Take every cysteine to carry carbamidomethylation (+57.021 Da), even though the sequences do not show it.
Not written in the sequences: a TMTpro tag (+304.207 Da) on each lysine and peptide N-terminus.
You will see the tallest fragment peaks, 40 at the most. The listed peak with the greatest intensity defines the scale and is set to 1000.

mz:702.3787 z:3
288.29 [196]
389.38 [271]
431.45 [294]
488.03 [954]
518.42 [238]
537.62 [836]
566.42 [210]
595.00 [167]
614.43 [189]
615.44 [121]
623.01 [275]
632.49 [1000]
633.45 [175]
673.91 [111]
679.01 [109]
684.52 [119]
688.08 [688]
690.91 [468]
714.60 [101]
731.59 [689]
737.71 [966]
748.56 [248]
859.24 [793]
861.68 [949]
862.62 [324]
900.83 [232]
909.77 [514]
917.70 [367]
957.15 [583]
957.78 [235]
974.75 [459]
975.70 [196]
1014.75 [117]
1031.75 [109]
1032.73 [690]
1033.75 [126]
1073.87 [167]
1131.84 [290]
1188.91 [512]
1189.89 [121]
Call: VNDDIIVN[Deamidated]WVNETLR (secure, 99%)
Calculated mass: 2104.1125 Da | Mass error: +0.8 ppm | Intensity explained: 83% | Bond coverage: 9 of 14 | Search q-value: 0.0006 | From protein: Plastin-2 (LCP1, P13796) | Position in protein: 516-530 | Precursor neutral mass: 2104.114 Da | Residues whose order the peaks leave open: V1-D4, N11-E12, L14-R15
Peak annotations: 288.29 = y2 | 389.38 = y3 | 431.45 = b5^2 | 518.42 = y4 or b2 | 537.62 = b7^2 | 566.42 = y9^2 | 595.00 = b8^2 | 623.01 = y10^2 | 632.49 = y5 | 679.01 = b9-H2O^2 | 688.08 = b9^2 | 714.60 = y6-NH3 | 731.59 = y6 | 737.71 = b10^2 | 748.56 = b4 | 859.24 = b12^2 | 861.68 = b5 | 862.62 = b5+i | 900.83 = b13-H2O^2 | 909.77 = b13^2 | 917.70 = y7 | 957.15 = b14-H2O^2 | 974.75 = b6 | 975.70 = b6+i | 1032.73 = y8 | 1033.75 = y8+i | 1073.87 = b7 | 1131.84 = y9 | 1188.91 = b8 | 1189.89 = b8+i

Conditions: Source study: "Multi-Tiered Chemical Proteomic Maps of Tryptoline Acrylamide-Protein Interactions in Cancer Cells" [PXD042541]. Species: Homo sapiens. Sample details: strain: Ramos; material: cells. The enzyme used for digestion was trypsin. Peptide fragmentation: CID. MS2 resolution: low (0.5 m/z tolerance).